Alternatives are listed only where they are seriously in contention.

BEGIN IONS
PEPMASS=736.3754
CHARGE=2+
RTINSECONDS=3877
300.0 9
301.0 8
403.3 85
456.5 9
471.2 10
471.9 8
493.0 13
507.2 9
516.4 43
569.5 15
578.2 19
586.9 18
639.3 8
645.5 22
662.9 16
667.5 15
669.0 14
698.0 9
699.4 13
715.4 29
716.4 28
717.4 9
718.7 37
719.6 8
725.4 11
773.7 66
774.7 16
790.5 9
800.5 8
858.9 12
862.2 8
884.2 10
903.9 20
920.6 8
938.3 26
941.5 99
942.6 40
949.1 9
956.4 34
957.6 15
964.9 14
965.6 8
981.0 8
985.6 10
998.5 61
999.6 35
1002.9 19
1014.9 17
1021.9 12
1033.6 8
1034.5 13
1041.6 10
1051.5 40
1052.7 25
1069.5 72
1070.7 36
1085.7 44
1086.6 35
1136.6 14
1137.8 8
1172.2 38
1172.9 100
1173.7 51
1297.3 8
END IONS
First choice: IWSSGPAGAEIPMR
Confidence in the match: tentative
Competing matches: LWSSGPAGAEIPMR - tentative
Peak identities (best match):
b2	300.0
y3	403.3
y9²⁺	471.2
y4	516.4
y12²⁺	586.9
y5	645.5
b7	699.4
y7	773.7
y7+i	774.7
b10-H2O	938.3
y9	941.5
y9+i	942.6
b10	956.4
y10	998.5
y10+i	999.6
b11-H2O	1051.5
b11-H2O+i	1052.7
b11	1069.5
b11+i	1070.7
y11	1085.7
y11+i	1086.6
y12	1172.9
y12+i	1173.7

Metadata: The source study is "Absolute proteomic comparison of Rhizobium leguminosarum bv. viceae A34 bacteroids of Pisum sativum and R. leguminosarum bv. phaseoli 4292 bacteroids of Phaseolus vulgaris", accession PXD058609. Conditions of this sample: material: root nodule bacteroids. Proteins were digested with trypsin. The spectra come from LTQ Orbitrap, and fragmentation was by CID. Fragment tolerance: 0.5 m/z.